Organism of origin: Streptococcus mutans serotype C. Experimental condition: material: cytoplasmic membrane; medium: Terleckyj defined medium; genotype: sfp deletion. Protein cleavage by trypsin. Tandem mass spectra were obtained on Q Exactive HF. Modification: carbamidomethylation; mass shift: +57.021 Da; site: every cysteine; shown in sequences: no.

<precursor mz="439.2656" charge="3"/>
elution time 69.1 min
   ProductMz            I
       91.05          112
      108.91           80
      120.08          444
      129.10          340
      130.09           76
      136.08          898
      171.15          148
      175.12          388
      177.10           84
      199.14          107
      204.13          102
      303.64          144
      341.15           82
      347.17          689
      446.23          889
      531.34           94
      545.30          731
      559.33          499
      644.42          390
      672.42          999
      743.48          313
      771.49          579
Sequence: LRFAALVVVGDR
Match probability: 99%
Modifications: none
Chemical formula: C60H102N18O15
Cleavages seen: 6 of 11
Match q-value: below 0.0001
From protein: Small ribosomal subunit protein uS5 (rpsE, P59125)
Residues: 30-41
Species: Streptococcus mutans
Stretches of unproven order: L1-A5, G10-D11
Peak labels:
175.12: y1
347.17: y3
446.23: y4
545.30: y5
559.33: b5
672.42: b6
771.49: b7
531.34: a5
171.15: int. VV-CO
199.14: int. VV
120.08: imm F